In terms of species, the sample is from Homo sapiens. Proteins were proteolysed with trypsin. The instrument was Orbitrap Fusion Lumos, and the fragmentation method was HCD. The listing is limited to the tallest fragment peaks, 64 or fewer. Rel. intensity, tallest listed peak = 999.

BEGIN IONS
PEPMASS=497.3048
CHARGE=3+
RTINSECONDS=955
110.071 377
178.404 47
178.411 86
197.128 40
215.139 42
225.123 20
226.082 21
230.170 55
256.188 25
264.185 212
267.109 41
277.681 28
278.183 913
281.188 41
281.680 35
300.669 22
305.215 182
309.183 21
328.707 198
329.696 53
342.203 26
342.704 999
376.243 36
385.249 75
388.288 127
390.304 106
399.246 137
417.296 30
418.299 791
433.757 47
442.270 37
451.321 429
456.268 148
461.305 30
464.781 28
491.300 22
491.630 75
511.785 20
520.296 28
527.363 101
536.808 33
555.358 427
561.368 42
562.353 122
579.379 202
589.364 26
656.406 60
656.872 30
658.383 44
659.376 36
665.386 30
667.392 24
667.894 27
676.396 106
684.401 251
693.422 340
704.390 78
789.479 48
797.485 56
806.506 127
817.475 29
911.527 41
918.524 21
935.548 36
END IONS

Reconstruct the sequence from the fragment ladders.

Precursor at m/z 497.3048 and 3+, hence neutral mass 1488.893 Da.

y series, C-terminal residue first, counted from water plus a proton (19.018):
y1 451.321: +432.303 = K(+304.21)
y2 579.379: +128.058 = Q
y3 693.422: +114.043 = N
y4 806.506: +113.084 = L/I
y5 935.548: +129.042 = E
Gap from the last y ion to MH+: 554.35 = possibly H + L/I, after taking off the terminal +304.21 (order not shown)

Take a proton (1.007) as the start and read the b series from the N-terminus:
b1 418.299: +417.292 = L/I with the terminal +304.21
b2 555.358: +137.059 = H
b3 684.401: +129.043 = E
b4 797.485: +113.084 = L/I
b5 911.527: +114.042 = N
Whole peptide (MH+, less water) minus the last b ion: 560.36 = possibly K(+304.21) + Q (order not shown)

For the matched peptide, (tmtpro)-LHELNQK(tmtpro), the calculated mass is 1488.891 Da. Note that the steps do not separate L from I.

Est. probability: 99%
Fragment annotation:
m/z 342.704: b3^2
m/z 278.183: b2^2
m/z 418.299: b1
m/z 451.321: y1
m/z 555.358: b2
m/z 110.071: immonium H
m/z 693.422: y3
m/z 684.401: b3
m/z 579.379: y2
m/z 305.215: tag ion
m/z 456.268: b5^2
m/z 399.246: b4^2
m/z 806.506: y4
m/z 562.353: y2-NH3
m/z 390.304: a1
m/z 676.396: y3-NH3
m/z 527.363: a2
m/z 491.630: prec-NH3^3
m/z 656.406: a3
m/z 797.485: b4
m/z 789.479: y4-NH3
m/z 561.368: y2-H2O
m/z 911.527: b5
m/z 267.109: int HE
m/z 935.548: y5
m/z 281.680: y2-NH3^2
m/z 536.808: y6^2
m/z 520.296: b6^2
m/z 491.300: prec-H2O^3
m/z 918.524: y5-NH3
m/z 511.785: b6-NH3^2